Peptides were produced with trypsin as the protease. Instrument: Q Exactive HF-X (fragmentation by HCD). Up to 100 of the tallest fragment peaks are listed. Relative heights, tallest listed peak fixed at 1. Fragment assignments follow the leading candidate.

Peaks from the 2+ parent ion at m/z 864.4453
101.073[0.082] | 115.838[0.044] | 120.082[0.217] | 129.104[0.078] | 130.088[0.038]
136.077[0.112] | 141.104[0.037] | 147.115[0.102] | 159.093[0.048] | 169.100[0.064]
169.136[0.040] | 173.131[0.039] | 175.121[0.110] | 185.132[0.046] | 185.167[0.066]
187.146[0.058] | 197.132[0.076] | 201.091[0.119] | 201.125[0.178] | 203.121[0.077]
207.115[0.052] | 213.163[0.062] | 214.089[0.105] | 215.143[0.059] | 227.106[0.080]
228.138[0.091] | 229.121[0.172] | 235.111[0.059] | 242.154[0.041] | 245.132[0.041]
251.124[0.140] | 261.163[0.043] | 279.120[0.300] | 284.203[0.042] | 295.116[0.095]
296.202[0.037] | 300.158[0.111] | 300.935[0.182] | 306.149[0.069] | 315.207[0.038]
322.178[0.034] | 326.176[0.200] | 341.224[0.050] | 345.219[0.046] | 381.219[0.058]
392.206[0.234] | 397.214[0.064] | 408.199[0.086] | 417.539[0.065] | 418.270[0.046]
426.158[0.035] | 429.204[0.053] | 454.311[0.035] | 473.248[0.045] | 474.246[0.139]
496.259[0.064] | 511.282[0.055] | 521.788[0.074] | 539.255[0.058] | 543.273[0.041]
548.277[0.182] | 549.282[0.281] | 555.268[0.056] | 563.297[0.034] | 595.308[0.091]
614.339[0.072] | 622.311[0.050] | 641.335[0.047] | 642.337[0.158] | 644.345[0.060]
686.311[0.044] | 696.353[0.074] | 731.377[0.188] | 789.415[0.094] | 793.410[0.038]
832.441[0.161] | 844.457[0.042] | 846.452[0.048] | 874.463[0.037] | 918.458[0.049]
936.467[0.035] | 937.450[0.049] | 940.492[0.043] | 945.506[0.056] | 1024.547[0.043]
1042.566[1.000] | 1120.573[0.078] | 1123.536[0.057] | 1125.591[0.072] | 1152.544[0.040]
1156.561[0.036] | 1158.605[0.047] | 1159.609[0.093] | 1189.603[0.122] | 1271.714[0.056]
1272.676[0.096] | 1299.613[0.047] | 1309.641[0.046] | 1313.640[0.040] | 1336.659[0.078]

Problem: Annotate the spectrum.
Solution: immonium F (120.08); y_1 (175.12); a_2 (251.12); b_2 (279.12); int(PID) (326.18); b_3 (392.21); int(LFM[Oxidation]) (408.20); y_10^2 (521.79); y_11^2 (595.31); b_5-CH4SO (622.31); y_6 (644.35); b_5 (686.31); y_7 (731.38); p-CH4SO^2 (832.44); y_8 (844.46); y_9 (945.51); y_10-H2O (1024.55); y_10 (1042.57); y_11 (1189.60); y_12-CH4SO (1272.68); y_12 (1336.66)

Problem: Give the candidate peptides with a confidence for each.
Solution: FMLFM[Oxidation]PTISSGPIDR
Reliability: 0.90
Other contenders: none
Probable second peptide in the scan: AYALSVWTGYDWPAK (2+), giving y_1 (147.12); b_2 (235.11); b_3 (306.15); y_3 (315.21); y_8 (937.45); y_9 (1123.54); y_11 (1309.64)